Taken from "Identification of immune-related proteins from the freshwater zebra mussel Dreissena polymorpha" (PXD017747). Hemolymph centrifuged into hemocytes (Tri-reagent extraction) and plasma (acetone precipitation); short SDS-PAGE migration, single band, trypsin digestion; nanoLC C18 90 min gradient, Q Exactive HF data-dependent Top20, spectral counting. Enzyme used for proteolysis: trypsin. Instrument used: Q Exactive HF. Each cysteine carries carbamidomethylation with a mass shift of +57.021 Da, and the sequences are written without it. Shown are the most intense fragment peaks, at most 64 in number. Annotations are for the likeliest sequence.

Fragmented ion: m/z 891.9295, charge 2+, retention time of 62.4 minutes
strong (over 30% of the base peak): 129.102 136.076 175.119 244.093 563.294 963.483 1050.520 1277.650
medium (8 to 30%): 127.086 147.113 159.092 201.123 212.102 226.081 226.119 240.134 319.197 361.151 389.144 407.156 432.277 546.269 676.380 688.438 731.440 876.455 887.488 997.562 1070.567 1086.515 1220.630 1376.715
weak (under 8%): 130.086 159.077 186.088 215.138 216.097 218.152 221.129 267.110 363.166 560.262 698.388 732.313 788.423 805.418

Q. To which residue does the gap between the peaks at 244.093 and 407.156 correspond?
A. Here the gap is 163.063, a match for tyrosine (Y) with its residue mass of 163.063.

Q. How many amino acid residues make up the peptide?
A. 16 residues in total.

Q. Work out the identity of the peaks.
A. 136.076 is imm. Y; 159.077 is int(SA); 175.119 is y1; 201.123 is int(LS); 216.097 is a2; 226.081 is b2-H2O; 226.119 is int(PQ); 244.093 is b2; 389.144 is b3-H2O; 407.156 is b3; 546.269 is y4-NH3; 563.294 is y4; 676.380 is y5; 805.418 is y6; 876.455 is y7; 963.483 is y8; 1050.520 is y9; 1220.630 is y11; 1277.650 is y12; 1376.715 is y13

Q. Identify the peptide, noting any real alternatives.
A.
  ENYVGGLSSAEIPQYR, probability 90%

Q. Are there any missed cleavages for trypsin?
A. None present.

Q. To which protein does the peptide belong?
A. Dihydropyrimidine dehydrogenase [NADP(+)] (DPMN_064055, A0A9D4CCY5), residues 220 to 235.

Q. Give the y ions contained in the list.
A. y1, y4, y5, y6, y7, y8, y9, y11, y12 and y13.